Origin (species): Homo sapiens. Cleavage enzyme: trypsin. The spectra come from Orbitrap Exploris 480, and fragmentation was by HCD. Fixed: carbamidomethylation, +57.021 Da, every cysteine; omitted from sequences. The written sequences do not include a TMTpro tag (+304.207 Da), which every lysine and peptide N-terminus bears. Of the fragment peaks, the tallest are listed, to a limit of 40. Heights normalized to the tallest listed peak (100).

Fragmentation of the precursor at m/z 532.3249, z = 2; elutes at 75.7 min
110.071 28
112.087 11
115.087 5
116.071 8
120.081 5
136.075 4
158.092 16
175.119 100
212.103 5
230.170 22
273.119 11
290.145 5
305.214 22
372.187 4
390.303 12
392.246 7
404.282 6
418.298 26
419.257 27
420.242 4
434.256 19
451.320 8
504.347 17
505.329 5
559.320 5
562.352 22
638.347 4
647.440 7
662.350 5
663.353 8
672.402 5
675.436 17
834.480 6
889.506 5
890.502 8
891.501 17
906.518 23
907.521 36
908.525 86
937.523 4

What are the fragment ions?
175.119 y1 +R, 290.145 y2 +D, 559.320 y5 +GLV, 672.402 y6 +L, 392.246 b1 +S, 505.329 b2 +L, 562.352 b3 +G, 675.436 b4 +L, 158.092 y1-NH3, 273.119 y2-NH3, 372.187 y3-NH3, 647.440 a4, 112.087 immonium R-NH3, 305.214 tag ion

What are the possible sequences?
SLGLVDR
Assignment confidence: confident, 99%

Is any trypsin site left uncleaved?
Zero missed sites.

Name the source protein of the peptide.
ATP-dependent RNA helicase DHX30 (DHX30, Q7L2E3), residues 314 to 320.

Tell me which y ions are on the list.
y1, y2, y5 and y6.